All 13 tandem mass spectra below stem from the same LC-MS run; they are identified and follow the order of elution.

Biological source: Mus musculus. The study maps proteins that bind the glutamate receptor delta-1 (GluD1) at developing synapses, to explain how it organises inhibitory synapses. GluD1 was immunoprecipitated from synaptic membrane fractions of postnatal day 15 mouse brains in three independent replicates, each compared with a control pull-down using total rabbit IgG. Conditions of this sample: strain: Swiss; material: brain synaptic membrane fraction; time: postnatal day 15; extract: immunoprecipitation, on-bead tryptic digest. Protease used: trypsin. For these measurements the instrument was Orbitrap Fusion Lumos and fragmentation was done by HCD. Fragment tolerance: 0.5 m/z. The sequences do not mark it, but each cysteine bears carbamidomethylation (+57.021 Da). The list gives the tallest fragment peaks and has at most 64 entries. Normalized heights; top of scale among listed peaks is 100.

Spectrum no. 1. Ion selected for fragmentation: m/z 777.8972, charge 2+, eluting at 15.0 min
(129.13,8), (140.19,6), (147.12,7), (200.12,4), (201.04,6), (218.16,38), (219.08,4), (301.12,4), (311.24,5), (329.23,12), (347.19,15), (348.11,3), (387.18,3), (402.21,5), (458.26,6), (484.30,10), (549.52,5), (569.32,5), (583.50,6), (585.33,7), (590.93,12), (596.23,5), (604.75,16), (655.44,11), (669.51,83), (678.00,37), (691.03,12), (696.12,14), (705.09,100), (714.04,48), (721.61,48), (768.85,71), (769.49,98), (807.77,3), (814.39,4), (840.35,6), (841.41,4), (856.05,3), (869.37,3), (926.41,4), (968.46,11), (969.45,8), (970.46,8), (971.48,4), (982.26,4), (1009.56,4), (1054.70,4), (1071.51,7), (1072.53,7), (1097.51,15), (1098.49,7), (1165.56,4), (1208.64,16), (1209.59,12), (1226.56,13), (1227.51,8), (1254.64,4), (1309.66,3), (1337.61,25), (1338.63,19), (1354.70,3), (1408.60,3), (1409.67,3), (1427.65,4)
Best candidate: LSQEEQVRTHEAK (99%)
Explained intensity: 68%
Precursor neutral mass: 1553.780 Da
Peak identities:
y1-H2O	129.13
y1	147.12
y2-H2O	200.12
y2	218.16
a3	301.12
b3-H2O	311.24
b3	329.23
y3	347.19
b4	458.26
y4	484.30
y9^2	549.52
b5-H2O	569.32
y5	585.33
b10^2 or y10-H2O^2	604.75
b11^2	669.51
y11^2	678.00
b12^2	705.09
y12^2	721.61
precursor-H2O^2	768.85
b7	814.39
y7	840.35
y8	968.46
y8 M+1	969.45
b8	970.46
b8 M+1	971.48
b9	1071.51
y9	1097.51
y9 M+1	1098.49
b10	1208.64
y10	1226.56
y10 M+1	1227.51
a11	1309.66
b11	1337.61
b11 M+1	1338.63
y11	1354.70
b12	1408.60

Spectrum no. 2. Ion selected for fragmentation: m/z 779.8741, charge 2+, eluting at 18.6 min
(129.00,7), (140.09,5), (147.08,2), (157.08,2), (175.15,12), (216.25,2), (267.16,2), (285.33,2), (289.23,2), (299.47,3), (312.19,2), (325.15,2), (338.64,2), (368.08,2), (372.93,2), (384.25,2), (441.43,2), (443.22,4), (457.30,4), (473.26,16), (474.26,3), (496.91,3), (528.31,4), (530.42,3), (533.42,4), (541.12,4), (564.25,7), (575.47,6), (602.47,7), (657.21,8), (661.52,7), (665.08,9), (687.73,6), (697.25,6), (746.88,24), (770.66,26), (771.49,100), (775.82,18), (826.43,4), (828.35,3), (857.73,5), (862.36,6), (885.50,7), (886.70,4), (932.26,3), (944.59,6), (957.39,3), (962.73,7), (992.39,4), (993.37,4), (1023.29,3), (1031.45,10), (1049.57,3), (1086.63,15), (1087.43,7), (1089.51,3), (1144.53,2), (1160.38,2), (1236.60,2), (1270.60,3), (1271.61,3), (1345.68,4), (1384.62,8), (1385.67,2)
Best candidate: SASHASREMEALNR (99%)
Explained intensity: 28%
Precursor neutral mass: 1557.734 Da
Peak identities:
y1-H2O	157.08
y1	175.15
y2	289.23
y3-H2O	384.25
y4	473.26
y4 M+1	474.26
b6	541.12
y11^2	657.21
b7	697.25
precursor-H2O^2	770.66
b8	826.43
y7	862.36
b9	957.39
b10	1086.63
b12	1270.60
b12 M+1	1271.61
b13	1384.62
b13 M+1	1385.67

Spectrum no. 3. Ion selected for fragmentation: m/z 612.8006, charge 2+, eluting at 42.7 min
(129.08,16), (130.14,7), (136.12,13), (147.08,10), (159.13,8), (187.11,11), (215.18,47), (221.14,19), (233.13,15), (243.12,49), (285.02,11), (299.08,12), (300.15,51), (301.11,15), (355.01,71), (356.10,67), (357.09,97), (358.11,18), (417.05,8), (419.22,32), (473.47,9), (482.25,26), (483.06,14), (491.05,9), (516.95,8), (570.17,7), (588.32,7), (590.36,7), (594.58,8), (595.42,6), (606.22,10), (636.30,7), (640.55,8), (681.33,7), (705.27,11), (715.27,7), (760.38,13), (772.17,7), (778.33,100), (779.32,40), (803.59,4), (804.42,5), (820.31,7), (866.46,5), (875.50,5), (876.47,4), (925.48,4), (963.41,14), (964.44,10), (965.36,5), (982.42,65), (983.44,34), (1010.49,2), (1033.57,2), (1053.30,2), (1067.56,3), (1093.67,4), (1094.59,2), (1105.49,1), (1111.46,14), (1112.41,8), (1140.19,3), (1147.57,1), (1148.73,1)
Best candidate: IEGFPSQMTSK (99%)
Explained intensity: 46%
Precursor neutral mass: 1223.587 Da
Peak identities:
y1-H2O	129.08
y1	147.08
a2	215.18
b2	243.12
b3	300.15
a4	419.22
y6	681.33
y7-H2O	760.38
y7	778.33
y7 M+1	779.32
y8	925.48
a9	963.41
y9	982.42
y9 M+1	983.44
y10	1111.46
y10 M+1	1112.41

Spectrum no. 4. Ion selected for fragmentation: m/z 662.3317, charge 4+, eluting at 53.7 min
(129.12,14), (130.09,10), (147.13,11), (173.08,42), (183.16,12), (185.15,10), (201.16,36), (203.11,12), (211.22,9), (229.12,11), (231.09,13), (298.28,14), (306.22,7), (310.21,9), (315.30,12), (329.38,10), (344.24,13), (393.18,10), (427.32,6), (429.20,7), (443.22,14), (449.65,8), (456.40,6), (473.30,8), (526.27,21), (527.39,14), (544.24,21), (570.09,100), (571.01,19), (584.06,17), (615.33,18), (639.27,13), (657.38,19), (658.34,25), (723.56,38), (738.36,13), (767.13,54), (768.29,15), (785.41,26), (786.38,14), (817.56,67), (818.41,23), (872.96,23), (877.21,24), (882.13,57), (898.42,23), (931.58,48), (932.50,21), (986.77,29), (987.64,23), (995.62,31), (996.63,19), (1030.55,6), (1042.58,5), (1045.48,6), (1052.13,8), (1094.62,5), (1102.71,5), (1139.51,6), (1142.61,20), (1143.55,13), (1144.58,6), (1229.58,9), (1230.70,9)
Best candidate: VTGGQTIQVETSSESPFPAKEYYK (99%)
Explained intensity: 59%
Precursor neutral mass: 2645.298 Da
Peak identities:
y1-H2O	129.12
y1	147.13
a2	173.08
b2-H2O	183.16
b2	201.16
y2	310.21
b4	315.30
b7^2	329.38
b5	443.22
y7^2	449.65
y3	473.30
b6-H2O	526.27
b6	544.24
y10^2 or y16-H2O^3	615.33
b7-H2O	639.27
b7	657.38
y12^2	723.56
y13^2	767.13
b8	785.41
b8 M+1	786.38
y14^2	817.56
y15-H2O^2	872.96
y15^2	882.13
y7	898.42
y16^2	931.58
y17^2	995.62
y8	1045.48
y18^2	1052.13
y19^2	1102.71
y9	1142.61
y9 M+1	1143.55
y10	1229.58
y10 M+1	1230.70

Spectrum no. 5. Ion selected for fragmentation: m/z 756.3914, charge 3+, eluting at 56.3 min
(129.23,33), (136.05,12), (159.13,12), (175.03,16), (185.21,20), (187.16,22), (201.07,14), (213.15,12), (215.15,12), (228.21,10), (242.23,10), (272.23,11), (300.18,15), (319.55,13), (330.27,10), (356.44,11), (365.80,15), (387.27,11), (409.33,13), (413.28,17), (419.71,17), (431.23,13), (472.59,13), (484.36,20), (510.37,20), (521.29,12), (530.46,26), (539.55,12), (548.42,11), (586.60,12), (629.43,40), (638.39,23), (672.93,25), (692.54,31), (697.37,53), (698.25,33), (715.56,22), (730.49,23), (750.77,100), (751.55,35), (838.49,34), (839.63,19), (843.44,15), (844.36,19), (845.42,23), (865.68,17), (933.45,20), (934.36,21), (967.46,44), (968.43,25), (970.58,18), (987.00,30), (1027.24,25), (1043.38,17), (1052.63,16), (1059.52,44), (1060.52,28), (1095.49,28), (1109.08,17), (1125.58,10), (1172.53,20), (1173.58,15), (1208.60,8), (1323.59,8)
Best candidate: RSTQGVTLTDLQEAEKTFSR (99%)
Explained intensity: 42%
Precursor neutral mass: 2266.152 Da
Peak identities:
a1	129.23
y1	175.03
b7^2	365.80
y3	409.33
y8^2	484.36
y4	510.37
b10-H2O^2	521.29
b10^2 or b5	530.46
y9^2	548.42
b6	629.43
y5	638.39
b13^2	715.56
b7	730.49
y7	838.49
y7 M+1	839.63
b8	843.44
y8	967.46
y8 M+1	968.43
b10	1059.52
b10 M+1	1060.52
y9	1095.49
b11	1172.53
b11 M+1	1173.58
y10	1208.60
y11	1323.59

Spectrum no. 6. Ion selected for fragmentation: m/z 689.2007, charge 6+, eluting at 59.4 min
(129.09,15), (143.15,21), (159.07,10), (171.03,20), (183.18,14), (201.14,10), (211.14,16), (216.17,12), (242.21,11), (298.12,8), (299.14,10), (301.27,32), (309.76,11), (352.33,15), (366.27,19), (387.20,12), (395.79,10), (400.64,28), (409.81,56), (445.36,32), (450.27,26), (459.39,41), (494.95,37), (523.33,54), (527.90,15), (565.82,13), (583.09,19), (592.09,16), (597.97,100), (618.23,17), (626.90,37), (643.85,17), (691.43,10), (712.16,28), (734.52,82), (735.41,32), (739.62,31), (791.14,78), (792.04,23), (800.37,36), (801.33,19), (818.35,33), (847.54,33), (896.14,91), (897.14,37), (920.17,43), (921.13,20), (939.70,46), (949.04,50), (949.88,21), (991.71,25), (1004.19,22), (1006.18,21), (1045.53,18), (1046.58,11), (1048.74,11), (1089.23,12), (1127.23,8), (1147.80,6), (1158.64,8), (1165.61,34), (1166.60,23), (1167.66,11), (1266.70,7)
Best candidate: VEHHDLSVAGLQSPDRVLGLESPLISSKPQSHSLNTPGK (99%)
Explained intensity: 61%
Precursor neutral mass: 4129.161 Da
Peak identities:
y1-H2O	129.09
a2	201.14
b2-H2O	211.14
y3	301.27
b5^2	309.76
b3 or b6^2	366.27
b7^2	409.81
b8^2	459.39
b9^2	494.95
b10^2	523.33
b5	618.23
b12^2	643.85
y14^2	734.52
y15^2	791.14
b7-H2O	800.37
b7-H2O M+1	801.33
b7	818.35
y16^2	847.54
y17^2	896.14
y26^3	920.17
y18^2	939.70
y27^3	949.04
y28^3	991.71
y19^2	1004.19
b19^2	1006.18
b10	1045.53
b10 M+1	1046.58
y21^2	1089.23
b21^2	1127.23
y11-H2O	1147.80
b11	1158.64
y11	1165.61
y11 M+1	1166.60
b24-H2O^2	1266.70

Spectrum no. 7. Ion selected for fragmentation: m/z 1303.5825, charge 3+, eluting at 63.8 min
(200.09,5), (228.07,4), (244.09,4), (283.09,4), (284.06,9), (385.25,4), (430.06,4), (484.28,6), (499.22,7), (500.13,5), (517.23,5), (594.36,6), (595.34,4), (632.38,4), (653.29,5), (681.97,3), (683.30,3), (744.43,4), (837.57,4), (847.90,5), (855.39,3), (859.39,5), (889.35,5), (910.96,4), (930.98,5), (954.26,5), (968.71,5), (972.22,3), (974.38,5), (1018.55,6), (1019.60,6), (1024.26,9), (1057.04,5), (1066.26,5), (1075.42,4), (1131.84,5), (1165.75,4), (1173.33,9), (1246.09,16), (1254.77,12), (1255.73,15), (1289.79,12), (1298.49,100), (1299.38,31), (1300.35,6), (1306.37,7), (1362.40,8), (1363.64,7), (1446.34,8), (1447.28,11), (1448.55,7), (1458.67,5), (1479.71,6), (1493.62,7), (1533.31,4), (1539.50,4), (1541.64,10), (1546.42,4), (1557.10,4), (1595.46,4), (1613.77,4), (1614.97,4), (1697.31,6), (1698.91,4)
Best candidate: QATESPAYGIPLKDGSEQTDEEAEGPFSDDEMVTHK (90%)
Explained intensity: 20%
Precursor neutral mass: 3907.726 Da
Peak identities:
b2	200.09
b3-H2O	283.09
y2	284.06
y3	385.25
y4	484.28
b5-H2O	499.22
b5	517.23
y11^2	653.29
y12^2	681.97
y6	744.43
y7	859.39
y16^2	910.96
y8	974.38
b10	1018.55
b35^3 or y35-H2O^3	1254.77
y12	1362.40
y26^2	1446.34

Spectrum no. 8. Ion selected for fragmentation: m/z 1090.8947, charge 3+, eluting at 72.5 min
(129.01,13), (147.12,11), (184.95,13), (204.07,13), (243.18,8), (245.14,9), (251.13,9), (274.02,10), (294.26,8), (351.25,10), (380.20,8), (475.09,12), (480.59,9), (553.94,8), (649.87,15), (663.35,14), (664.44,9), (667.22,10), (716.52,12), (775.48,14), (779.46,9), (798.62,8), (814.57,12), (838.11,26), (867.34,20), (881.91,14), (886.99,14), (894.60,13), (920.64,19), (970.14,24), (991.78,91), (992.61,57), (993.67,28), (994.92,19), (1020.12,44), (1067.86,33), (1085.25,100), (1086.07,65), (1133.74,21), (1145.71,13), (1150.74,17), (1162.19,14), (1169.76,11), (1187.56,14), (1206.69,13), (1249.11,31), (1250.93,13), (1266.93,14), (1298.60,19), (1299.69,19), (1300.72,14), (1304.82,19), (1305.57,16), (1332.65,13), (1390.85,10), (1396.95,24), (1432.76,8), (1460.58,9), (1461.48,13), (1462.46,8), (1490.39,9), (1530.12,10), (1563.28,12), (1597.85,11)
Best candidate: LVPGRHDIAFVEFDNEVQAGAARDALQGFK (90%)
Explained intensity: 39%
Precursor neutral mass: 3269.662 Da
Peak identities:
y1-H2O	129.01
y1	147.12
y2	294.26
y3	351.25
b9^2	480.59
b10^2	553.94
y6	663.35
y14^2 or y20-H2O^3	716.52
b7	775.48
y16^2	838.11
b16^2	920.64
b17^2	970.14
y28^3	1020.12
precursor-H2O^3	1085.25
y11 or b21^2	1133.74
y12-NH3 or b11-H2O	1187.56
y23^2	1249.11
b24^2	1304.82
y13	1332.65
b26^2	1396.95
b27^2	1460.58
y28^2	1530.12
b29^2	1563.28

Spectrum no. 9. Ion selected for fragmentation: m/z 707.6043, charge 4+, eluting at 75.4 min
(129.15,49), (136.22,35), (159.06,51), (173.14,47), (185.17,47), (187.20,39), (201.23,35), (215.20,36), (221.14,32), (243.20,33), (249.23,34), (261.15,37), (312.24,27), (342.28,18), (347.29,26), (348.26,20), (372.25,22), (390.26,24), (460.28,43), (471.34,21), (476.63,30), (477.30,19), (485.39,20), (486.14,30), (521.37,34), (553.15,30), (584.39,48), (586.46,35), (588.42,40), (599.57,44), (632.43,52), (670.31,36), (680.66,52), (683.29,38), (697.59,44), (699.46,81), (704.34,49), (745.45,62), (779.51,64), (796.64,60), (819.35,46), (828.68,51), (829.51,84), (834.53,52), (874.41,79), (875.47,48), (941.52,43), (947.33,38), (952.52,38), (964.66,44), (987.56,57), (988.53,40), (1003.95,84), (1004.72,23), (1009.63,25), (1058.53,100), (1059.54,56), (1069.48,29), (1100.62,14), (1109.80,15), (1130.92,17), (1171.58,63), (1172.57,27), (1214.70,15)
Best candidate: SQESHISNSVTSGENVIAIELELENK (90%)
Explained intensity: 32%
Precursor neutral mass: 2826.388 Da
Peak identities:
y2	261.15
y3-H2O	372.25
y3	390.26
y5	632.43
y6	745.45
b15^2	779.51
y15^2	829.51
y7	874.41
y7 M+1	875.47
y8	987.56
y8 M+1	988.53
y9	1058.53
y9 M+1	1059.54
b10	1069.48
y10	1171.58
y10 M+1	1172.57

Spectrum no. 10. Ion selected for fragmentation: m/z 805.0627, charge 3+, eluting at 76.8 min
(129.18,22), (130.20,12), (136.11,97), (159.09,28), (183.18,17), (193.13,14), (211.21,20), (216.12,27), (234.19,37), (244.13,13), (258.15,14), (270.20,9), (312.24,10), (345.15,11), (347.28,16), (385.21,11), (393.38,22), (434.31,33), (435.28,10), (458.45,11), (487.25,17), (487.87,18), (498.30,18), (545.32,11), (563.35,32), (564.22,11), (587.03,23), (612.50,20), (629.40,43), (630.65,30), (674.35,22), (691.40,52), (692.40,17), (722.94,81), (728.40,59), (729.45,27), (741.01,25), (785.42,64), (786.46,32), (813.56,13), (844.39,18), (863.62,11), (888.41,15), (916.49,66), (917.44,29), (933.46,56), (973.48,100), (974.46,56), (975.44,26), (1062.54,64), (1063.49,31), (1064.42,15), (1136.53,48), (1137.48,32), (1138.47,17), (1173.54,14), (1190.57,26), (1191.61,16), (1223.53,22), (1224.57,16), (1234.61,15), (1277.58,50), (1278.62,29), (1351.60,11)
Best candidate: RIDIMVGMGYSQEEIQESLSK (99%)
Explained intensity: 78%
Precursor neutral mass: 2412.166 Da
Peak identities:
a1 or y1-H2O	129.18
immonium Y	136.11
b3^2	193.13
y2-H2O	216.12
y2	234.19
b2	270.20
y3	347.28
b3	385.21
b7^2	393.38
y4	434.31
y4 M+1	435.28
b9^2	487.25
b4	498.30
y5-H2O	545.32
y5	563.35
y5 M+1	564.22
y10-H2O^2	587.03
b11^2	612.50
b5	629.40
y6-NH3	674.35
y6	691.40
y6 M+1	692.40
b6	728.40
b6 M+1	729.45
b13^2	741.01
b7	785.42
b7 M+1	786.46
b8	916.49
b8 M+1	917.44
y8	933.46
b9	973.48
b9 M+1	974.46
y9	1062.54
y9 M+1	1063.49
b10	1136.53
b10 M+1	1137.48
y10-NH3	1173.54
y10	1190.57
y10 M+1	1191.61
b11	1223.53
b11 M+1	1224.57
y11	1277.58
y11 M+1	1278.62
b12	1351.60

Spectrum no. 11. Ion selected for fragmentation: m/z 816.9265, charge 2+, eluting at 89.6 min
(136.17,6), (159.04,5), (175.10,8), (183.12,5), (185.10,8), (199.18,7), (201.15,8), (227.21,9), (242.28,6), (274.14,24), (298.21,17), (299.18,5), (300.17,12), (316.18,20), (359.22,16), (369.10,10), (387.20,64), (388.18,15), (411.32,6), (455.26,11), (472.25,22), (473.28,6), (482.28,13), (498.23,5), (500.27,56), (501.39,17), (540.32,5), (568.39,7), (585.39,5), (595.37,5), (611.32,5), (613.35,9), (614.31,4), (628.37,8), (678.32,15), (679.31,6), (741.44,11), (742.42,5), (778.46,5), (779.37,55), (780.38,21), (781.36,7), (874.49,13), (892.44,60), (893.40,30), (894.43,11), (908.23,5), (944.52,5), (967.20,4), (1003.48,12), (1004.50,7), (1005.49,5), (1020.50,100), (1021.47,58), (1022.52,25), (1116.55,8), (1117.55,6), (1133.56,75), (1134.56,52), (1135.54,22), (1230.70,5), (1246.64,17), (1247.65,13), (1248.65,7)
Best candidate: ILCLLDGIM[+15.9949]DGQIR (90%)
Explained intensity: 57%
Precursor neutral mass: 1631.838 Da
Peak identities:
y1	175.10
a2	199.18
b2	227.21
a3	359.22
b3-H2O	369.10
b3	387.20
b3 M+1	388.18
y4-H2O	455.26
a4	472.25
y4	473.28
b4-H2O	482.28
b4	500.27
b4 M+1	501.39
a5	585.39
b5-H2O	595.37
b5	613.35
b5 M+1	614.31
y9-NH3	1003.48
y9-NH3 M+1	1004.50
y9	1020.50
y9 M+1	1021.47
y10-NH3	1116.55
y10-NH3 M+1	1117.55
y10	1133.56
y10 M+1	1134.56
y11	1246.64
y11 M+1	1247.65

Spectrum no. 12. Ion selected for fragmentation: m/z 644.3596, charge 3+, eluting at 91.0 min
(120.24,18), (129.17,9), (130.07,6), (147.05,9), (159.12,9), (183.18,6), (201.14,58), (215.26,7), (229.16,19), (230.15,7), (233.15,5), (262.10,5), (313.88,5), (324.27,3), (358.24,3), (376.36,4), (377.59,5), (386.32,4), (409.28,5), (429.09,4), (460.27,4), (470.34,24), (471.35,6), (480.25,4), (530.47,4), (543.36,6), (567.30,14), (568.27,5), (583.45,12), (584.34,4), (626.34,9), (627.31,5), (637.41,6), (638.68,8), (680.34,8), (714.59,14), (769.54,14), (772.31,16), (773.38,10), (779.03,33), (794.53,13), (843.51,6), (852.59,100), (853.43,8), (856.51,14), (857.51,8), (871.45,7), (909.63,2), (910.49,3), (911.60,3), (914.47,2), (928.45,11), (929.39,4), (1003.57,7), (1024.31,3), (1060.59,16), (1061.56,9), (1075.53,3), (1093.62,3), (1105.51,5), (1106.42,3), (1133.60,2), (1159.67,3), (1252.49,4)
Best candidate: KDAVETQVGFSWLPLLK (99%)
Explained intensity: 36%
Precursor neutral mass: 1930.057 Da
Peak identities:
immonium F	120.24
y1-H2O	129.17
y1	147.05
immonium W	159.12
y4	470.34
y4 M+1	471.35
b5	543.36
y5	583.45
y5 M+1	584.34
b6-H2O	626.34
y6	769.54
b7	772.31
b7 M+1	773.38
y7	856.51
y7 M+1	857.51
b8	871.45
b9-H2O	910.49
b9	928.45
b9 M+1	929.39
y8	1003.57
y9	1060.59
y9 M+1	1061.56
b10	1075.53
y10	1159.67

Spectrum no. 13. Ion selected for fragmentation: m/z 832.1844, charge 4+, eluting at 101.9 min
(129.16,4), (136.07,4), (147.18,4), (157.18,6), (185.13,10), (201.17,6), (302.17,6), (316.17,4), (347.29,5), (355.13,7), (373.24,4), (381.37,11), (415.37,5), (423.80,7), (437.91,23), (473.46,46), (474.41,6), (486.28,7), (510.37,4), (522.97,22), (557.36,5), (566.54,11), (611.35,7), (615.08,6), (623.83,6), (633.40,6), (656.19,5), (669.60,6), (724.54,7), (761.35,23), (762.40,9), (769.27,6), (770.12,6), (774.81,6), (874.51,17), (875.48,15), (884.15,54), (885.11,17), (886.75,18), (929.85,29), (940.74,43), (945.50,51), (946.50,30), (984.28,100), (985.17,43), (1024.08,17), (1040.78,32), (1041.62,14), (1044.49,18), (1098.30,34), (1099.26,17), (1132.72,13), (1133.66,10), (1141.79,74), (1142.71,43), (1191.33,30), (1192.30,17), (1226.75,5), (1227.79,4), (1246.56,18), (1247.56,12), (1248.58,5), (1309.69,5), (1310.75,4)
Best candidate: DDRVFQLAVSDLSLNDDILQSEKITYSIK (99%)
Explained intensity: 69%
Precursor neutral mass: 3324.708 Da
Peak identities:
y1-H2O	129.16
immonium Y	136.07
y1	147.18
b3-H2O^2	185.13
y3	347.29
b6^2	381.37
b7^2	437.91
b8^2	473.46
b4	486.28
y4	510.37
b9^2	522.97
b10^2	566.54
y5	611.35
b11^2	623.83
b5	633.40
y6	724.54
b6	761.35
b6 M+1	762.40
b7	874.51
y15^2	884.15
y16^2	940.74
b8	945.50
b8 M+1	946.50
y17^2	984.28
y18^2	1040.78
b9	1044.49
y19^2	1098.30
y20-H2O^2	1132.72
y20^2	1141.79
y21^2	1191.33
y22^2	1226.75
b11	1246.56
b11 M+1	1247.56
y11	1309.69
y11 M+1	1310.75